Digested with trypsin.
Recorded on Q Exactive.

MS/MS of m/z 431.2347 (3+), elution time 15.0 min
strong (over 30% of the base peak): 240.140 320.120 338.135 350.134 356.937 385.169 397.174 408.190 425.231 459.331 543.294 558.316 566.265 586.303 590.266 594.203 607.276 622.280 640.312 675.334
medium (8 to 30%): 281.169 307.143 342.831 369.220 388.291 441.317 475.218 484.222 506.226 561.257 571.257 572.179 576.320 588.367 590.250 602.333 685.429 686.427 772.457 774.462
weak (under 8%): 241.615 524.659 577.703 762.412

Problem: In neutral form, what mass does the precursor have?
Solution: Subtract 1.00728 from the m/z and multiply the result by 3: 1290.682 Da.

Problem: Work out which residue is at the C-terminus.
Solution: That is lysine (K).

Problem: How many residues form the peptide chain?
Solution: Residue count: 11.

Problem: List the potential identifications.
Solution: EKDFSPEALKK, near certain

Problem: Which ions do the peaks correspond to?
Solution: 459.331 y4, 425.231 p-H2O^3+, 408.190 b7-H2O^2+, 350.134 int(DFS), 607.276 b5, 590.250 b5-NH3, 441.317 y4-H2O, 772.457 y7, 685.429 y6, 388.291 y3, 588.367 y5